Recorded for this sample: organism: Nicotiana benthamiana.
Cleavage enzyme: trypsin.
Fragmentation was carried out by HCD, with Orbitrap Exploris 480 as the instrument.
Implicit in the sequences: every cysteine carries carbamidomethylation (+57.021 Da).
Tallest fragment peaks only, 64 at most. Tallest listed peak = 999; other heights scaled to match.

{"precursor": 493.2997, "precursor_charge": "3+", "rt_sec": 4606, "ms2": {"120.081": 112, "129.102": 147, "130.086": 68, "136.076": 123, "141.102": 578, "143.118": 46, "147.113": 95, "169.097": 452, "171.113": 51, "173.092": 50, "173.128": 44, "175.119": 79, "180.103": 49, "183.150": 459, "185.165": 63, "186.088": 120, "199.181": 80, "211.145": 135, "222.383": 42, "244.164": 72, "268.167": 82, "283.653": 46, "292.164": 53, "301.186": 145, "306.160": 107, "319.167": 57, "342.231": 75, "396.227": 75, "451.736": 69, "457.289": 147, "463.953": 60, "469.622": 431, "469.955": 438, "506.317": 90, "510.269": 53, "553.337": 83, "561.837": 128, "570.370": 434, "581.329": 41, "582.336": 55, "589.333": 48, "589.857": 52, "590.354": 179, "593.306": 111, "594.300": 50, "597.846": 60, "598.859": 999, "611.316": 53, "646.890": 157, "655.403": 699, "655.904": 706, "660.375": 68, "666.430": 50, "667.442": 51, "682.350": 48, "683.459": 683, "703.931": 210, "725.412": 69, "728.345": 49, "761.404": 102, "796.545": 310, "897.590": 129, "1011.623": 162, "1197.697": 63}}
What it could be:
- APLGQNTLLLRGPK (50%)
- APLGQNTILLRGPK (50%)
These differ only by I and L, which have the same mass.
Measured neutral mass: 1476.877 Da
Peaks accounted for for the first candidate:
129.102,y1-H2O
130.086,y1-NH3
141.102,a2
143.118,LG-CO internal
147.113,y1
169.097,b2
171.113,LG internal
183.150,PL-CO internal
186.088,GQ internal
211.145,PL internal
244.164,y2
268.167,PLG internal
301.186,y3
342.231,y6++
396.227,PLGQ internal
457.289,y4
469.622,y13+++
469.955,y13+++ isotope
506.317,y9++
510.269,PLGQN internal
553.337,y5-NH3
561.837,y10-NH3++
570.370,y5
589.857,y11-H2O++
590.354,y11-NH3++
598.859,y11++
611.316,PLGQNT internal
646.890,y12-NH3++
655.403,y12++
655.904,y12++ isotope
666.430,y6-NH3
682.350,b7
683.459,y6
703.931,y13++
796.545,y7
897.590,y8
1011.623,y9